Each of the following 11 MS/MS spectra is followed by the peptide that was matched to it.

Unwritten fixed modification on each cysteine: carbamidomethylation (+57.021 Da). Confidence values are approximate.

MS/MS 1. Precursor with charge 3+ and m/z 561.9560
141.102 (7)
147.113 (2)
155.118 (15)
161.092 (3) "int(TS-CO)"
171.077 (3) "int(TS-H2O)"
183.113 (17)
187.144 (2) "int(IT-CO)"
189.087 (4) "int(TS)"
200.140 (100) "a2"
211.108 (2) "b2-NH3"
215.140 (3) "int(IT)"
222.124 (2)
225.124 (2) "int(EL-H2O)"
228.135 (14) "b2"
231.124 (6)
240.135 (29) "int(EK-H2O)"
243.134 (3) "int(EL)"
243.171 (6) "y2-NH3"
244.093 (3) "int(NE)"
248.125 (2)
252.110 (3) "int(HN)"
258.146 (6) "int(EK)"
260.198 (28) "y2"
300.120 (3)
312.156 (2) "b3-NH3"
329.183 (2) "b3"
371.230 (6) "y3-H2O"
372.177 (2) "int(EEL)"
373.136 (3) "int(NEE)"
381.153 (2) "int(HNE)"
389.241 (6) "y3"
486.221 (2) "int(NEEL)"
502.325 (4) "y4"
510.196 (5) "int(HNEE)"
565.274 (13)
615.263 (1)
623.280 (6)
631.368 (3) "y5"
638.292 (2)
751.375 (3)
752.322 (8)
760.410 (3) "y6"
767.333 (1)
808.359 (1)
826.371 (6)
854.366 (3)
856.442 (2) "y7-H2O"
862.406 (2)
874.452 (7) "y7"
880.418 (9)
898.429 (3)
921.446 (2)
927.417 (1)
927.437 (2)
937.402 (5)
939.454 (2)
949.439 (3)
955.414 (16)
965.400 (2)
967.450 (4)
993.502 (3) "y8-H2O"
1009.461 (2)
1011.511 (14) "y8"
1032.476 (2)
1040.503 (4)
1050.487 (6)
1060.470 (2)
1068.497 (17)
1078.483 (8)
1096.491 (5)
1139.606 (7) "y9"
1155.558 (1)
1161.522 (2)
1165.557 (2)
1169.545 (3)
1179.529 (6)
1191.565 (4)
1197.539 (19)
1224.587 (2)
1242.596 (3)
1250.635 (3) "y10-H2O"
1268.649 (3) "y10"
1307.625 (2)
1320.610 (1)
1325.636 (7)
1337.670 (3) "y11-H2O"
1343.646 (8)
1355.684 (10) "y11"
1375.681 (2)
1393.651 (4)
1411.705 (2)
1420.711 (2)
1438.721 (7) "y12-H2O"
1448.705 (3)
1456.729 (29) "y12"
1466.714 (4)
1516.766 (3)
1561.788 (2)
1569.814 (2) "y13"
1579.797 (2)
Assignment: NITSEKHNEELEKL (0.99)
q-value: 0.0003 | From protein: D-2-hydroxyglutarate dehydrogenase, mitochondrial (dhgd-1, G5EE46) | Order not fixed by the main ion series: K13-L14

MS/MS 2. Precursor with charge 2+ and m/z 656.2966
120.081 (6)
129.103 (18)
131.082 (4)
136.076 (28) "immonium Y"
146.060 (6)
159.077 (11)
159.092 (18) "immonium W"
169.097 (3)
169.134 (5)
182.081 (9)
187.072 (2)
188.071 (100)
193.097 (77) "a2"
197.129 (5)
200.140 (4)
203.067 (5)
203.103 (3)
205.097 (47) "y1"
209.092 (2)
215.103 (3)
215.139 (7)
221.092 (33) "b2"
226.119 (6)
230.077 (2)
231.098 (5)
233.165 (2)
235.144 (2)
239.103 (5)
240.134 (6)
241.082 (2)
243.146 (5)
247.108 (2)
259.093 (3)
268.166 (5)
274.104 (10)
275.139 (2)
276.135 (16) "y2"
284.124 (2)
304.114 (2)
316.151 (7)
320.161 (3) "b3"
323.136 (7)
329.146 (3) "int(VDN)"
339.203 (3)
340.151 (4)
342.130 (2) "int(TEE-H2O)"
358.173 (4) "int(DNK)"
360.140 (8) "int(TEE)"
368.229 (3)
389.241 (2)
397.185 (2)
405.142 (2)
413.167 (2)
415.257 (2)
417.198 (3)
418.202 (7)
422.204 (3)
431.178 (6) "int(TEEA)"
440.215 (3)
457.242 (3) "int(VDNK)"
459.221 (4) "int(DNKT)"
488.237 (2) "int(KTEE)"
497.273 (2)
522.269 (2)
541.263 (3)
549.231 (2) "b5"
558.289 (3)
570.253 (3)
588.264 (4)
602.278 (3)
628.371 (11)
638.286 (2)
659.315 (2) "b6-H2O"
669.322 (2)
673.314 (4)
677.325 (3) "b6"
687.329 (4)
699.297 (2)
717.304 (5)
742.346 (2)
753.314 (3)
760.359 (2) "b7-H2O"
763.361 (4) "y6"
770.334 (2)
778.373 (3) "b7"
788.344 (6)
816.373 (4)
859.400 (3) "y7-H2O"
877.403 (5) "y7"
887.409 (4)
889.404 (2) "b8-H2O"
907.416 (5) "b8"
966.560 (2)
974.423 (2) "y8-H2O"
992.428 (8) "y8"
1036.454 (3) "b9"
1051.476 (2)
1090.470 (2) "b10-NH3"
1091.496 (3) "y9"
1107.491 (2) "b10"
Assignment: GYVDNKTEEAW (0.99)
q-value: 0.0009 | Order not fixed by the main ion series: G1-Y2

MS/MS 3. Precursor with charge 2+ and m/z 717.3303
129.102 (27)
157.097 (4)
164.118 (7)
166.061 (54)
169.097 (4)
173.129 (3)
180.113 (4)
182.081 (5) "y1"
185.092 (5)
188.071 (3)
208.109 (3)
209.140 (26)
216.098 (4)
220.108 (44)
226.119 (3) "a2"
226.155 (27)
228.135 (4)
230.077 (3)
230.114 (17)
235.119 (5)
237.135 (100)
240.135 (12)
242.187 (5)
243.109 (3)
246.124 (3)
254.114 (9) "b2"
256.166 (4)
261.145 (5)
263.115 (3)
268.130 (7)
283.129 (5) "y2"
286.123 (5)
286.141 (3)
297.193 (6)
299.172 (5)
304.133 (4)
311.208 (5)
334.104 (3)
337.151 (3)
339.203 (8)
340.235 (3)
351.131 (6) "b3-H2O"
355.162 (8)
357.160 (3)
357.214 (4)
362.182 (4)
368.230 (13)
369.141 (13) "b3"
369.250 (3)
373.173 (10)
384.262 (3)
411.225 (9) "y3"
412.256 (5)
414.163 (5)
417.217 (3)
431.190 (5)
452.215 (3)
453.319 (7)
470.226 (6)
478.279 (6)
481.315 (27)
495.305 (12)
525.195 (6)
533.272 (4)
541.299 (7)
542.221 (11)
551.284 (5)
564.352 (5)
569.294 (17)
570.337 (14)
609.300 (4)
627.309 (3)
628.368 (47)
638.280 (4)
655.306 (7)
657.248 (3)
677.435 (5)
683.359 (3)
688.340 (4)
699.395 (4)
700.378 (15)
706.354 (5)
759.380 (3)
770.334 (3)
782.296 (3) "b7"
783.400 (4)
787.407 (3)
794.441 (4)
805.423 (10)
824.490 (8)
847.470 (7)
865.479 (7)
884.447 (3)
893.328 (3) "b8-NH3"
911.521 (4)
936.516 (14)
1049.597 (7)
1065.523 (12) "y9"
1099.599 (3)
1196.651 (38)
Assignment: [+42.0106]-PNDPSDNQLKTY (0.90)
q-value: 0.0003 | Order not fixed by the main ion series: P1-N2, P4-N7, Q8-L9

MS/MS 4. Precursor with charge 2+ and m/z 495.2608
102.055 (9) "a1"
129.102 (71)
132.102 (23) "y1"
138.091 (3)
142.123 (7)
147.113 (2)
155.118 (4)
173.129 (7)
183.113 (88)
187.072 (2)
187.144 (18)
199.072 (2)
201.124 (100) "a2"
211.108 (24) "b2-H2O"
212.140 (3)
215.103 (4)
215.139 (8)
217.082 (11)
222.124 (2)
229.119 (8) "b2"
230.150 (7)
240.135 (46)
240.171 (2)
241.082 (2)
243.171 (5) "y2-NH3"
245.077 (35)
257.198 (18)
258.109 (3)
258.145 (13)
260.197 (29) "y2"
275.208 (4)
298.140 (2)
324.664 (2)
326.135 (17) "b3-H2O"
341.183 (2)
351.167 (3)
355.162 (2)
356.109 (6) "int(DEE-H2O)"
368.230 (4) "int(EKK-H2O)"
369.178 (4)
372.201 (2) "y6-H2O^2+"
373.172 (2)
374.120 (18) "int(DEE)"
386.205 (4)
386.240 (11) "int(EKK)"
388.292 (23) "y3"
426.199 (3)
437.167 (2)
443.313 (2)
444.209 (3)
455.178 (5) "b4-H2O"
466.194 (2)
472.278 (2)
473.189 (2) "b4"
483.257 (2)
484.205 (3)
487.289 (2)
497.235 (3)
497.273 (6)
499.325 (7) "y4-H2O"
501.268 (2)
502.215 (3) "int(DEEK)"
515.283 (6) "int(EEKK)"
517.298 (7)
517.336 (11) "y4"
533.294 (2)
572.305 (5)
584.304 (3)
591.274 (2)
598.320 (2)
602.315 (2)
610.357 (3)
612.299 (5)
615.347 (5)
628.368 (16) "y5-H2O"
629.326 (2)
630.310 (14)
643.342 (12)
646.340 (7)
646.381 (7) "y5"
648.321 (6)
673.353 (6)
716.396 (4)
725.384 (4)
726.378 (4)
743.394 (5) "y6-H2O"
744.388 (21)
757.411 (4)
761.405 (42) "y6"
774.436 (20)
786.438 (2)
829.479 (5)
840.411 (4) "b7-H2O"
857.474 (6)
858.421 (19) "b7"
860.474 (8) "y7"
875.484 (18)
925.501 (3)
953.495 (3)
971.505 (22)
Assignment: EVDEEKKL (0.99)
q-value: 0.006 | From protein: Small ribosomal subunit protein eS6 (rps-6, Q9NEN6) | Order not fixed by the main ion series: none

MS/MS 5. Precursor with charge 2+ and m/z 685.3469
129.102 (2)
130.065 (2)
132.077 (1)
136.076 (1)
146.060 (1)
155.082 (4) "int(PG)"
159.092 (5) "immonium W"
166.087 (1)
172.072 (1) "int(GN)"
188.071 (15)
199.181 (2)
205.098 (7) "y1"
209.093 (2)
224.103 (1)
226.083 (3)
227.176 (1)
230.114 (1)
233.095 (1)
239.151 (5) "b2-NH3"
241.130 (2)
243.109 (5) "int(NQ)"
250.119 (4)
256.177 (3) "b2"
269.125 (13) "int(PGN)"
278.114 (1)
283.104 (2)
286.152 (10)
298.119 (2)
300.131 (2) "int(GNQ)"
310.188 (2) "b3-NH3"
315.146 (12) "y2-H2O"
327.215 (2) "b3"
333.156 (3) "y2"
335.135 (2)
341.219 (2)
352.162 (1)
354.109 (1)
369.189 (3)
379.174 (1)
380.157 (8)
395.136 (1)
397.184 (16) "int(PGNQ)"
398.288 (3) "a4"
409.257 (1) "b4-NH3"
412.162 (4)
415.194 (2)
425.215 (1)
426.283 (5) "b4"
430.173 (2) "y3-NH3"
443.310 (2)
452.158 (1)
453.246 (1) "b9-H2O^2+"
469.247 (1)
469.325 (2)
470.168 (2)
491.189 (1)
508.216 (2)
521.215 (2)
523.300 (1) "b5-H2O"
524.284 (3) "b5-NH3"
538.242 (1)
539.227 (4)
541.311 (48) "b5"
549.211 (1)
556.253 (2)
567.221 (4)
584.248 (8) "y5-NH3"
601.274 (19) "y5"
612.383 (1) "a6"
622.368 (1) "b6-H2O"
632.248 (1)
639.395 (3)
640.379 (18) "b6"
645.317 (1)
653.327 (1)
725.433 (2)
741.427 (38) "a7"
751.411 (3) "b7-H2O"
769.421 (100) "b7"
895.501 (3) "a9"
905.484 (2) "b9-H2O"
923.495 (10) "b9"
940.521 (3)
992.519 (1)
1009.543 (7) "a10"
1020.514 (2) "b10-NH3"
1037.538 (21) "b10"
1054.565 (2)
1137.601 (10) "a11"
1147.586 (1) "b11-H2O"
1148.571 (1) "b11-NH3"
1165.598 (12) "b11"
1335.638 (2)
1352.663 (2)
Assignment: VRAVDVEPGNQW (0.99)
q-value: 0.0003 | From protein: Pleiotropic regulator 1 (plrg-1, G5EEL2) | Order not fixed by the main ion series: V1-R2, P8-G9

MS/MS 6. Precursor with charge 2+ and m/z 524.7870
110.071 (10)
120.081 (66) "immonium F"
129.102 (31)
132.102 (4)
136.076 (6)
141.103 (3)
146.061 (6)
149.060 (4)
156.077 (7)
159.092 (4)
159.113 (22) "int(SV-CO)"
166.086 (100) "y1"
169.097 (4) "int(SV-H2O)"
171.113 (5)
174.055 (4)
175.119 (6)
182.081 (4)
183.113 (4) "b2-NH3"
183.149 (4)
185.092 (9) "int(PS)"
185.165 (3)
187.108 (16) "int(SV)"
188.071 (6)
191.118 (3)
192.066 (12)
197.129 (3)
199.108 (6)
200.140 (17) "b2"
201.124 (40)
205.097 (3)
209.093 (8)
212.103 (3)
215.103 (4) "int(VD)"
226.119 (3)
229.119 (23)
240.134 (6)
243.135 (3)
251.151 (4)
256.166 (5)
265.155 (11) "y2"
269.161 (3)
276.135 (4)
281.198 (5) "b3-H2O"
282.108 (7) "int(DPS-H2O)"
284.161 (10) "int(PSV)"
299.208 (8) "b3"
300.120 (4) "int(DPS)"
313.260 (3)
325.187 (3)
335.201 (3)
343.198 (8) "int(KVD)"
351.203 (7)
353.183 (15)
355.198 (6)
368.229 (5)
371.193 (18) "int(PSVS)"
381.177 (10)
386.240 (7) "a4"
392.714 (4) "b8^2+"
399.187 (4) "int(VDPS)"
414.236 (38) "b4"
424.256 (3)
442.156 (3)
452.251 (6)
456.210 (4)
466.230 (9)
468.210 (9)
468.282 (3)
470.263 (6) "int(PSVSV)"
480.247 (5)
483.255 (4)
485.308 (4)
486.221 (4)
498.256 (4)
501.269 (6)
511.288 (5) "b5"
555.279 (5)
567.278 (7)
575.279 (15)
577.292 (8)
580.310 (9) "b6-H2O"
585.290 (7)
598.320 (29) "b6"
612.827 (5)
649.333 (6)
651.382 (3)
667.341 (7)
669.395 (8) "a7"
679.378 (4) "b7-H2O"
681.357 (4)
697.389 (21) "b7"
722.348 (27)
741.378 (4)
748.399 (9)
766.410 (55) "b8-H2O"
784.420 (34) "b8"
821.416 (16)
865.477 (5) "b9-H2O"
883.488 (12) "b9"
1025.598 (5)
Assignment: AKVDPSVSVF (0.99)
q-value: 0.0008 | From protein: Short/branched chain specific acyl-CoA dehydrogenase, mitochondrial (acdh-3, O44549) | Order not fixed by the main ion series: A1-K2

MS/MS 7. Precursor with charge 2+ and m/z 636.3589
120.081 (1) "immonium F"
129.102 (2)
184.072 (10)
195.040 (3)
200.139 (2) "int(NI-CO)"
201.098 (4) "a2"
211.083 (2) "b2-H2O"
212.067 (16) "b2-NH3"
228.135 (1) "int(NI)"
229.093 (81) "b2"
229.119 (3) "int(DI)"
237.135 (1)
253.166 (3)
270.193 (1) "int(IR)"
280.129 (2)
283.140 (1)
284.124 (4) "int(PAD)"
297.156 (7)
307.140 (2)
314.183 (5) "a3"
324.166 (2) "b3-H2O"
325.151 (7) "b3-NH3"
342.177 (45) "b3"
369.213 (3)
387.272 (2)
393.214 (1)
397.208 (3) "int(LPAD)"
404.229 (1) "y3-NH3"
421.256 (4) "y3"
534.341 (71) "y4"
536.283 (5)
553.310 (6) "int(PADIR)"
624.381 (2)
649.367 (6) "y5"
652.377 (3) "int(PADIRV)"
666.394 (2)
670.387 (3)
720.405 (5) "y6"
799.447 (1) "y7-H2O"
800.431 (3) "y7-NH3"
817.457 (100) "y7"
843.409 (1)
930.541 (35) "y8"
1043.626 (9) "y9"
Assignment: NNILPADIRVF (0.99)
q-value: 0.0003 | From protein: Pseudouridylate synthase 1 homolog (pus-1, Q9XXN0) | Order not fixed by the main ion series: R9-F11

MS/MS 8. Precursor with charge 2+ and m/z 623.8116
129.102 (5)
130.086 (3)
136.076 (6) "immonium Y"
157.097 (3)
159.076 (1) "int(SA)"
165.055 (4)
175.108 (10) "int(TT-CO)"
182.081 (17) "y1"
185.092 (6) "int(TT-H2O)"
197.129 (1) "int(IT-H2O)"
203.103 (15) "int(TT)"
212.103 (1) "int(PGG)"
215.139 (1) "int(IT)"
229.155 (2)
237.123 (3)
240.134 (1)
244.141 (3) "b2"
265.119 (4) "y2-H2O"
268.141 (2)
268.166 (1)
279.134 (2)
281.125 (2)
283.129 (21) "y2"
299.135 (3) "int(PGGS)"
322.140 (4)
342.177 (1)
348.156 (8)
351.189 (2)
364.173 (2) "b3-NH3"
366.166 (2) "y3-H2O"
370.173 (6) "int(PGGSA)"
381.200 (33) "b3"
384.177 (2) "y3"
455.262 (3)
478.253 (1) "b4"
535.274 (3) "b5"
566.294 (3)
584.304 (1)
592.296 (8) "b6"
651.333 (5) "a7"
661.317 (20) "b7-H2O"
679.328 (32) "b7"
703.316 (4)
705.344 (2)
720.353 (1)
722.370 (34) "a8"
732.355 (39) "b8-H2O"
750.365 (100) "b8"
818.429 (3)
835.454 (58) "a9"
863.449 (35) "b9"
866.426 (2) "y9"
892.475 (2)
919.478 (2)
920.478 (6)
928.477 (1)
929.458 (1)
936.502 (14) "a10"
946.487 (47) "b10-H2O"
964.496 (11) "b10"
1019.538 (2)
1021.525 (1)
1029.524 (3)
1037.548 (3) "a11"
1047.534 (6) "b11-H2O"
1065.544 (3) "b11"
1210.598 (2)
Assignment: RSHPGGSAITTY (0.99)
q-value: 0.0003 | From protein: Delta(5) fatty acid desaturase fat-4 (fat-4, G5EG11) | Order not fixed by the main ion series: R1-S2

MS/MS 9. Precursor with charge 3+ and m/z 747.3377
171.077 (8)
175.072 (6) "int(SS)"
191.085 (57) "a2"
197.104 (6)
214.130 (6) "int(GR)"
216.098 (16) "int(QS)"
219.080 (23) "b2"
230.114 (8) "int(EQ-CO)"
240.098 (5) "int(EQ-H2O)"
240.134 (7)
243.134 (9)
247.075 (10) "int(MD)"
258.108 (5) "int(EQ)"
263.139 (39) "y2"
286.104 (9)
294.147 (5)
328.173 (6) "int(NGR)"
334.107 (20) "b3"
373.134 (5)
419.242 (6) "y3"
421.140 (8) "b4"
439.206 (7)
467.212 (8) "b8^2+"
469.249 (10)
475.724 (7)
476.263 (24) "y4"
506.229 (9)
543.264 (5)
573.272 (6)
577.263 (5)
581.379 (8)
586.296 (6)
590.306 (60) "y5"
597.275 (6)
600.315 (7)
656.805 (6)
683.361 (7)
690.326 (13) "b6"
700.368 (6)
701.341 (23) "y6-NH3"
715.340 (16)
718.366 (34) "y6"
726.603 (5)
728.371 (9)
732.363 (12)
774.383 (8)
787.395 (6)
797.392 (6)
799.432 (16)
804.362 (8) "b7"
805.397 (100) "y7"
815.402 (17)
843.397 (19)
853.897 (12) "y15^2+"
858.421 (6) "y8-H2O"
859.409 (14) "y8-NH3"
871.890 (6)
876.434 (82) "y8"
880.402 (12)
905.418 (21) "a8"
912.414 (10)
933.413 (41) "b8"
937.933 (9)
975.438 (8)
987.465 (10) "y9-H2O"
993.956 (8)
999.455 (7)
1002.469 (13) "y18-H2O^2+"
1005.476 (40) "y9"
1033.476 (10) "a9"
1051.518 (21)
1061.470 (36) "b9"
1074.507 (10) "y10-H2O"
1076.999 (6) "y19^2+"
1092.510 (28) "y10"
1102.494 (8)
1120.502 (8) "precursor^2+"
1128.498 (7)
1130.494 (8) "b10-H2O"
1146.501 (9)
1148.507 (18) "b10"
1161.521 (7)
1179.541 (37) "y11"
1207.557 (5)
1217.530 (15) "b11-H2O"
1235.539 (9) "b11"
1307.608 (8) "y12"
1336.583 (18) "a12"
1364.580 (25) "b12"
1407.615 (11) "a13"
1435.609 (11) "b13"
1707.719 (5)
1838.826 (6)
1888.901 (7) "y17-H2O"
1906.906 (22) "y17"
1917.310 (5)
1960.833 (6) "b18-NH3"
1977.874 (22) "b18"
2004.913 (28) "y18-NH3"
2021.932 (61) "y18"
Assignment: SMDSLRNEQSSEASQNGRPF (0.99)
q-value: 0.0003 | From protein: Methyltransferase-like protein 17, mitochondrial (metl-17, A0A8D9I604) | Order not fixed by the main ion series: P19-F20

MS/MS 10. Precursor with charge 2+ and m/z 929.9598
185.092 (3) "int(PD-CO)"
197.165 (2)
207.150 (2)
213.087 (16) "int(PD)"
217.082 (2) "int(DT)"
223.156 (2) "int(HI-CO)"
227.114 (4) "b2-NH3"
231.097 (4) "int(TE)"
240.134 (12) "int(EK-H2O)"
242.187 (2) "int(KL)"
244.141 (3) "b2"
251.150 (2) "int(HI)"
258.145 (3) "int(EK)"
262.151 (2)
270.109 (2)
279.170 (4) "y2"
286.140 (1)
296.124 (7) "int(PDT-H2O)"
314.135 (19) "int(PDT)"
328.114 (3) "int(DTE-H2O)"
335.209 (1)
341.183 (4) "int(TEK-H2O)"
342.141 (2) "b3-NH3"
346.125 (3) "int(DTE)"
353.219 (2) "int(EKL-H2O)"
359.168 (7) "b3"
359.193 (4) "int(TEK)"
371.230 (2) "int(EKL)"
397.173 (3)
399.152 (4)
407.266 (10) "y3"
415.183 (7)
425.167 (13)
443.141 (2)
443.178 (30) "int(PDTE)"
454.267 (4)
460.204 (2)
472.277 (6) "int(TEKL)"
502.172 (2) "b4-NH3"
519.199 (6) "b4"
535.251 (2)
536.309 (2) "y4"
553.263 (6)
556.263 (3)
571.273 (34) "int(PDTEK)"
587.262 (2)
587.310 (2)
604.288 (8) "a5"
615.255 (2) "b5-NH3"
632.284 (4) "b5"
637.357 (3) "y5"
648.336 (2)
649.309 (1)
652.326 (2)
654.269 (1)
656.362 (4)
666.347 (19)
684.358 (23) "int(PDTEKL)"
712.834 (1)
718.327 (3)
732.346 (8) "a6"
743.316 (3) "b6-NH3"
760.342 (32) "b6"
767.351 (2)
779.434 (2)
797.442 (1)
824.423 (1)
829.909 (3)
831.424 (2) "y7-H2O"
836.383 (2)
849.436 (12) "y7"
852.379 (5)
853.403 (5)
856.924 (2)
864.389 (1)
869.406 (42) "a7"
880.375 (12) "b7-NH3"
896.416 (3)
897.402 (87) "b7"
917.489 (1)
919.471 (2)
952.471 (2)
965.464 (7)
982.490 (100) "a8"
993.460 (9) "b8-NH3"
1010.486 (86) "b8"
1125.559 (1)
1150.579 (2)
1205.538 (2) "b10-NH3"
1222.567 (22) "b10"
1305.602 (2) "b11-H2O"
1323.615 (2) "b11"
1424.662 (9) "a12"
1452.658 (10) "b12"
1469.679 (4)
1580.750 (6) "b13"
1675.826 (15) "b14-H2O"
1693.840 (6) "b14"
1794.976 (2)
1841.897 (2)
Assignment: SRDCIQHIPDTEKLF (0.99)
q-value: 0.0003 | From protein: Phosphoethanolamine N-methyltransferase 2 (pmt-2, Q22993) | Order not fixed by the main ion series: S1-R2, P9-D10

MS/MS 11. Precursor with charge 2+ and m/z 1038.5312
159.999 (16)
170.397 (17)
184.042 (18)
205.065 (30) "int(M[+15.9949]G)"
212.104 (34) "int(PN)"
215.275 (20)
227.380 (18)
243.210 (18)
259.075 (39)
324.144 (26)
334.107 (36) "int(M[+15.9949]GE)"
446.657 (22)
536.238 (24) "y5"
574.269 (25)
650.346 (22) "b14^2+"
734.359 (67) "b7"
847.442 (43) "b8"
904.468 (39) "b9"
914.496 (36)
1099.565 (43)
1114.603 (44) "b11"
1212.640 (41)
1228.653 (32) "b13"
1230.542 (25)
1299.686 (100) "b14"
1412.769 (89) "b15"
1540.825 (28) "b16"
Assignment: ISPNANHLGPLGGAIQM[+15.9949]GEAL (0.90)
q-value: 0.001 | From protein: GB1/RHD3-type G domain-containing protein (atln-1, Q9BMU4) | Order not fixed by the main ion series: I1-H7, P10-L11, M17-L21

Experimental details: The sample was sourced from Caenorhabditis elegans. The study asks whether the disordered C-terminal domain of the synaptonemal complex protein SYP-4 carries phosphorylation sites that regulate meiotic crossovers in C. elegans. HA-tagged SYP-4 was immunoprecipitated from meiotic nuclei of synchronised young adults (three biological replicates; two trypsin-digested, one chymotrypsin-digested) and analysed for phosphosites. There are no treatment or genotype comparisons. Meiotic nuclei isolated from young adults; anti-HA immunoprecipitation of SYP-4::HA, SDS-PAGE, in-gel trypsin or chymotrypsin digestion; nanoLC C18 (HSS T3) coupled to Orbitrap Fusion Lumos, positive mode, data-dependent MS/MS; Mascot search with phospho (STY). For digestion, chymotrypsin was used.